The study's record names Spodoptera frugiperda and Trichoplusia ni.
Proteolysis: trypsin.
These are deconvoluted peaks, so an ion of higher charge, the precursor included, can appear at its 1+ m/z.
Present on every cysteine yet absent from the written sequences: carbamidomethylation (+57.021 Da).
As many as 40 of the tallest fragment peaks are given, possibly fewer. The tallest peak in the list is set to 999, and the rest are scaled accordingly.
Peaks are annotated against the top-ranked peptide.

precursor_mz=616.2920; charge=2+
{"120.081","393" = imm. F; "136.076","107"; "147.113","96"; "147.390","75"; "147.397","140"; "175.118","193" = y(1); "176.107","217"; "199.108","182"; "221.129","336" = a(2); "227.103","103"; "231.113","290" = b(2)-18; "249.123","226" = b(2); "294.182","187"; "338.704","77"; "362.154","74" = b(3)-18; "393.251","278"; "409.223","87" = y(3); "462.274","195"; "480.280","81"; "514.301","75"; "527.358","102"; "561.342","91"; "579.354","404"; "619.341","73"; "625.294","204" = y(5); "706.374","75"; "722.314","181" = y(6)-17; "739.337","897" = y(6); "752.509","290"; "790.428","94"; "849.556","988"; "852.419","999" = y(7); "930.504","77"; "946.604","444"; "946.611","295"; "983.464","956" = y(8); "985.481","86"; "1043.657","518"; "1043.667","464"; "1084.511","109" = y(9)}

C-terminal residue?
R, arginine.

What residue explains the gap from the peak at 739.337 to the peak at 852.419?
A residue mass of 113.084, that of leucine or isoleucine (L/I), matches the observed gap of 113.082.

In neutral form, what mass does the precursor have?
Neutral mass: 1230.569 Da; formula: (m/z − 1.00728) × 2.

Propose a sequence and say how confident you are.
FTMLNSESFR, 99%

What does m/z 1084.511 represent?
At m/z 1084.511 the ion is y(9), which denotes the last 9 residues (TMLNSESFR), charge 1+.

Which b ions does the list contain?
b2.